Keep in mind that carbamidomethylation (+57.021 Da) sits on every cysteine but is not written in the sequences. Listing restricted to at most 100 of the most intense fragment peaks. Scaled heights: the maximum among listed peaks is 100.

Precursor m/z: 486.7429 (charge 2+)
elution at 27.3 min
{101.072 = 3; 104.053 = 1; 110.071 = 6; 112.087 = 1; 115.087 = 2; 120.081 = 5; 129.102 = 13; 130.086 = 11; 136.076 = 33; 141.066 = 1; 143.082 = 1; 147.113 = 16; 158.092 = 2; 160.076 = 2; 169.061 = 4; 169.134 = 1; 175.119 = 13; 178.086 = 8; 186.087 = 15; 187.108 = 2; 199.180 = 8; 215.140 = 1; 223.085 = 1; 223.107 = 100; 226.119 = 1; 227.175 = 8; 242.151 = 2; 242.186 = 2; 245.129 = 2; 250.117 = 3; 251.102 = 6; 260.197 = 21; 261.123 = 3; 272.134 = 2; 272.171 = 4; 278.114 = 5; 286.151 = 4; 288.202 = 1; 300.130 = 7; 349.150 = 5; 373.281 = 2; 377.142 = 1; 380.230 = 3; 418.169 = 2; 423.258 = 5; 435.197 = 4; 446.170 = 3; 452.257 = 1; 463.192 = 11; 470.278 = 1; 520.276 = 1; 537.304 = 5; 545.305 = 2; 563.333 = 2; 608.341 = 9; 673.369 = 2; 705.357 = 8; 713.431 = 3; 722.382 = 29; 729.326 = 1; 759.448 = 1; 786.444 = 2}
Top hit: SYNANYIK (prob. 99%)
Formula: C44H65N11O14
Calculated monoisotopic mass: 971.4712 Da
Error: +0.0 ppm
Cleavages seen: 6 of 7
Protein: Galactocerebrosidase (GALC, P54803)
Protein positions: 200-207
Taxon: Homo sapiens
Peak identities: 223.107 = a2; 136.076 = imm(Y); 722.382 = y6; 260.197 = y2; 147.113 = y1; 186.087 = NA internal; 129.102 = y1-H2O; 463.192 = YNAN internal; 130.086 = y1-NH3; 608.341 = y5; 705.357 = y6-NH3; 300.130 = NAN internal; 251.102 = b2; 423.258 = y3; 537.304 = y4; 349.150 = YNA internal; 278.114 = YN internal; 250.117 = YN-CO internal; 242.186 = y2-H2O; 158.092 = NA-CO internal; 418.169 = b4-H2O; 520.276 = y4-NH3

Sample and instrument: The sample was prepared from Homo sapiens. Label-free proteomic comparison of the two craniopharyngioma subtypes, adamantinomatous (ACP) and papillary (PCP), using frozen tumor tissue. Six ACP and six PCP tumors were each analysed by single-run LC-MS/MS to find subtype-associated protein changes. Conditions of this sample: material: tumor tissue; clinical group: adamantinomatous craniopharyngioma. Proteolysis: trypsin. Run on Q Exactive Plus, fragmented with HCD.